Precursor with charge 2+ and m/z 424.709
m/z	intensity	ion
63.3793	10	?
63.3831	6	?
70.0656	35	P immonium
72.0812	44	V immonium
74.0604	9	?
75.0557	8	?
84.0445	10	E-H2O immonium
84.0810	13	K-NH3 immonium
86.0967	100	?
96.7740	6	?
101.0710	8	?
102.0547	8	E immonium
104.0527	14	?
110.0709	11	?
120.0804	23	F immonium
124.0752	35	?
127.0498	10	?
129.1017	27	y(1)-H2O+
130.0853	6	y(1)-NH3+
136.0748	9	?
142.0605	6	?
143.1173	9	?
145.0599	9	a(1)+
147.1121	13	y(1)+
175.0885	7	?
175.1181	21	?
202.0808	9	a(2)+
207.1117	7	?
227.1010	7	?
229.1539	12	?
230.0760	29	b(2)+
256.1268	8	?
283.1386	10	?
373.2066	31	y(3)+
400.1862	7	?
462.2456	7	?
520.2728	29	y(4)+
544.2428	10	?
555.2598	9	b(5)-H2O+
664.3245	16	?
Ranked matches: {"(+57.02)-DGVFPEK": 0.60}
Observed mass: 847.403 Da

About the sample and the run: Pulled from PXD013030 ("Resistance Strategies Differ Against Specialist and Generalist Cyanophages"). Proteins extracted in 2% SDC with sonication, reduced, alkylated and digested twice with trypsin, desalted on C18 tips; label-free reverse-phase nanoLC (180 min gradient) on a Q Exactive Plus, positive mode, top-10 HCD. Recorded for this sample: organism: Synechococcus; treatment: cyanophage infection. The peptides result from digestion with trypsin. The method of fragmentation was HCD.